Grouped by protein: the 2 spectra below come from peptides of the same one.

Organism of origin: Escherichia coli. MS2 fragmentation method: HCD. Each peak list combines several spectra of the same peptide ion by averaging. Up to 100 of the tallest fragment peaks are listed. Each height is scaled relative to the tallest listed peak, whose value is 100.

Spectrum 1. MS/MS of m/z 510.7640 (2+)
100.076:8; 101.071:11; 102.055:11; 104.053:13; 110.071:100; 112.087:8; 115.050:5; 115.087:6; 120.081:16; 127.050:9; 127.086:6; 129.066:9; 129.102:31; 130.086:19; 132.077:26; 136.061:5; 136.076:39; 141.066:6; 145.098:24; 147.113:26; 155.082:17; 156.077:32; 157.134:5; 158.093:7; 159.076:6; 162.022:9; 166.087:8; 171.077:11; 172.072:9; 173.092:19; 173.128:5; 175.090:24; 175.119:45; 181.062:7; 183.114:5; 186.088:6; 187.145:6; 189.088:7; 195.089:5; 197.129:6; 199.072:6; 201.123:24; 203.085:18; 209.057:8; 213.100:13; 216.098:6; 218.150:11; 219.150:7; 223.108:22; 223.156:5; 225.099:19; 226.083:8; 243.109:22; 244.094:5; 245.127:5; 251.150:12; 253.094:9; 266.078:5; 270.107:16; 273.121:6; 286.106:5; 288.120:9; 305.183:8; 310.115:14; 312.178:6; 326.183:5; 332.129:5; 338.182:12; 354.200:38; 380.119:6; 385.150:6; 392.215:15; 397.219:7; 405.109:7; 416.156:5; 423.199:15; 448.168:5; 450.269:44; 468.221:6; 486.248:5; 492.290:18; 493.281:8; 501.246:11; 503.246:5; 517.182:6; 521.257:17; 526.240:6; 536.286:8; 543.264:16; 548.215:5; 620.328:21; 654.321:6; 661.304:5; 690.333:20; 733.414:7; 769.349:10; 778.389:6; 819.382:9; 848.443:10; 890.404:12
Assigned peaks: 102.055 immonium E | 129.102 y1-H2O | 130.086 y1-NH3 | 145.098 a2 | 147.113 y1 | 155.082 b2-H2O | 173.092 b2 | 201.123 y2-NH3 | 218.150 y2 | 270.107 b3-H2O | 288.120 b3 | 305.183 y3 | 392.215 y4 | 503.246 y5-H2O | 521.257 y5 | 620.328 y6 | 733.414 y7 | 848.443 y8
Match: ATDIVESSAK
Assignment confidence: 99%

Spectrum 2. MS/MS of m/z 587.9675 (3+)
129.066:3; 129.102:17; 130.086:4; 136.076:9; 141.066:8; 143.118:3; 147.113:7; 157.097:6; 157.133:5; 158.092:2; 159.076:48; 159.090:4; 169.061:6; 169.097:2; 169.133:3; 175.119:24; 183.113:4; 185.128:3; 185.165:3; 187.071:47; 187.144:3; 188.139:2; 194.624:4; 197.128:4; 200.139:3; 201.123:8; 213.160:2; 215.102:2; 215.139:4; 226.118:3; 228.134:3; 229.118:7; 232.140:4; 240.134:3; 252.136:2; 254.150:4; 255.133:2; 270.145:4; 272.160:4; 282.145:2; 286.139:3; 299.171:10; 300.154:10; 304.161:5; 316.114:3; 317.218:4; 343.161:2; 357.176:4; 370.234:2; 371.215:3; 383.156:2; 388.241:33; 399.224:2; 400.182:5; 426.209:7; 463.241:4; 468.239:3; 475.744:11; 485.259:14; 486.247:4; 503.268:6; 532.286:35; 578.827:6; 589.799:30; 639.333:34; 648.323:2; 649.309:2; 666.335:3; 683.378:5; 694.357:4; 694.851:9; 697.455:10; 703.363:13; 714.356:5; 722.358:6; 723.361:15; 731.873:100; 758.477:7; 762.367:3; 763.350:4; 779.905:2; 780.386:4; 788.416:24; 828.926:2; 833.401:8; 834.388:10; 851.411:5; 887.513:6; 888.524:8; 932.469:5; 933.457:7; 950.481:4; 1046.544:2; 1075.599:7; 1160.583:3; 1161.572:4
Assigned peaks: 136.076 immonium Y | 157.133 int(AL-CO) | 158.092 y1-NH3 | 159.076 a2 | 169.061 b2-H2O | 175.119 y1 | 185.128 int(AL) | 185.165 int(IV-CO) | 187.071 b2 | 194.624 y3(2+) | 200.139 int(QV-CO) | 201.123 int(DI-CO) | 213.160 int(IV) | 215.102 int(VD) | 228.134 int(QV) | 229.118 int(DI) | 252.136 y4(2+) | 272.160 a3 | 282.145 b3-H2O | 299.171 int(LGQ) | 300.154 b3 | 343.161 int(QVD) | 357.176 b4 | 370.234 y3-H2O | 371.215 y3-NH3 | 388.241 y3 | 399.224 int(DIVA) | 400.182 int(GQVD) | 426.209 y7(2+) | 475.744 y8(2+) | 485.259 y4-H2O | 486.247 y4-NH3 | 503.268 y4 | 532.286 y9(2+) | 589.799 y10(2+) | 639.333 y11(2+) | 649.309 y5-NH3 | 666.335 y5 | 694.357 y12-H2O(2+) | 694.851 y12-NH3(2+) | 703.363 y12(2+) | 723.361 y13-NH3(2+) | 731.873 y13(2+) | 763.350 y6-NH3 | 779.905 y14-NH3(2+) | 788.416 y14(2+) | 834.388 y7-NH3 | 851.411 y7 | 933.457 y8-NH3 | 950.481 y8 | 1046.544 y9-NH3 | 1160.583 y10-H2O | 1161.572 y10-NH3
Match: DALGQVDIVANYN[Deamidated]GRR
Assignment confidence: 99%

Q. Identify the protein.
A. 2-isopropylmalate synthase (leuA, P09151).

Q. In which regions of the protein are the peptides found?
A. DALGQVDIVANYNGRR (459-474), ATDIVESSAK (481-490).

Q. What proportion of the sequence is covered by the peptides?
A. 26 of 523 residues, which is 5%.